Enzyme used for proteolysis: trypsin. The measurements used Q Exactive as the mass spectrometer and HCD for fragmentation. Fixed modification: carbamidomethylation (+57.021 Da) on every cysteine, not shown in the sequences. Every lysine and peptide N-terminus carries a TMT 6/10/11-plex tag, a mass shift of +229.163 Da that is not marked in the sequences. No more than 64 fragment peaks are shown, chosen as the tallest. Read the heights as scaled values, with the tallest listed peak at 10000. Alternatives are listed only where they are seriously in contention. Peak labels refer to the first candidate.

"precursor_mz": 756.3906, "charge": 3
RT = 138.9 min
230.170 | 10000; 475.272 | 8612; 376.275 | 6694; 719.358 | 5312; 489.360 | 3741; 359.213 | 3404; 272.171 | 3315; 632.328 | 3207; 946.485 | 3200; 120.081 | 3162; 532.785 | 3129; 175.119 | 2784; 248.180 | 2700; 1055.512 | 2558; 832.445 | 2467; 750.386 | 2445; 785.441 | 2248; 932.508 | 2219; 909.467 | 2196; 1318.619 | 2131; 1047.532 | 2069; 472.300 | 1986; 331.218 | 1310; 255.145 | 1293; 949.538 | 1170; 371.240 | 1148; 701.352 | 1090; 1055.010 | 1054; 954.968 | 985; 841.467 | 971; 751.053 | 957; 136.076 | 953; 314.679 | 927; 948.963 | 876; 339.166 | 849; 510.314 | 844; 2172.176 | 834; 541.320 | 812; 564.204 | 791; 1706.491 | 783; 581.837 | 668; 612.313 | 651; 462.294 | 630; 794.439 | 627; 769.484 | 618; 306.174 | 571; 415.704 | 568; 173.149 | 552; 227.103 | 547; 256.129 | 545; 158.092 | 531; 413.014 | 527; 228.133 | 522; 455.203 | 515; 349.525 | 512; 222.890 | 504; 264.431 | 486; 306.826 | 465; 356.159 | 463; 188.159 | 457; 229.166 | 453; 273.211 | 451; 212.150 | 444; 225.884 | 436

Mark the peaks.
- y1 +R, 175.119
- y2 +P, 272.171
- y3 +V, 371.240
- y7, 949.538
- y7²⁺, 475.272
- y8²⁺ +D, 532.785
- y15²⁺, 954.968
- b1 +E, 359.213
- b2 +L, 472.300
- b3 +C, 632.328
- b4 +S, 719.358
- b5 +L, 832.445
- b6 +N, 946.485
- b9 +QED, 1318.619
- b13²⁺, 948.963
- y1-NH3, 158.092
- y2-NH3, 255.145
- y4-NH3, 510.314
- y6-NH3, 785.441
- y7-NH3, 932.508
- y8-NH3, 1047.532
- b4-H2O, 701.352
- a1, 331.218
- prec-H2O³⁺, 750.386
- int. LN, 228.133
- immonium F, 120.081
- tag ion, 230.170

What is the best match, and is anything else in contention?
ELCSLNQEDFFQRVPR
Confidence: strong

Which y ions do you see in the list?
y1, y2, y3, y7, y8 and y15.

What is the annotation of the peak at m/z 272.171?
m/z 272.171 corresponds to y2, i.e. the last 2 residues (PR), charge 1+.

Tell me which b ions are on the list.
b1, b2, b3, b4, b5, b6, b9 and b13.

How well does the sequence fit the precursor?
The calculated m/z comes out at 756.3862, for an error of +5.8 ppm.